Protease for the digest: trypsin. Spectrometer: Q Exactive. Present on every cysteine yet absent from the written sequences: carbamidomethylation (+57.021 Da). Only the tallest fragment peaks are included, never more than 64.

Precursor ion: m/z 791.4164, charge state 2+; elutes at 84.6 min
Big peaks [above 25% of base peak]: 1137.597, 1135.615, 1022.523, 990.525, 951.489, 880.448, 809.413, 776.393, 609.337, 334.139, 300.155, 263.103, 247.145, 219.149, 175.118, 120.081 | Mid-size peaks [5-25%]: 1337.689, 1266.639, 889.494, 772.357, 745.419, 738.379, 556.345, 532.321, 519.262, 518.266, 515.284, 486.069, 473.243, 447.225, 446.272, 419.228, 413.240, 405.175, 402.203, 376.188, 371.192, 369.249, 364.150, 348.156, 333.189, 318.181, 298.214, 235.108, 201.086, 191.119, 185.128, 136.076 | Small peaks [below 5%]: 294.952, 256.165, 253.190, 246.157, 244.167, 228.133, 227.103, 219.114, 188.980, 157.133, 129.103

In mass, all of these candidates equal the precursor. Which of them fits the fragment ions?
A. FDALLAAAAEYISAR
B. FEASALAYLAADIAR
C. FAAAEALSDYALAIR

The peptide is FDALLAAAAEYISAR (A).

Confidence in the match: confident, 99%
Matched peaks:
175.118 → y1
246.157 → y2
333.189 → y3
446.272 → y4
609.337 → y5
738.379 → y6
809.413 → y7
880.448 → y8
951.489 → y9
1022.523 → y10
1135.615 → y11
263.103 → b2
334.139 → b3
447.225 → b4
235.108 → a2
419.228 → a4
157.133 → int(AL-CO)
185.128 → int(AL)
201.086 → int(AE)
256.165 → int(LAA)
298.214 → int(ALL)
300.155 → int(DAL)
364.150 → int(AEY)
369.249 → int(ALLA)
413.240 → int(DALL)
120.081 → imm. F
136.076 → imm. Y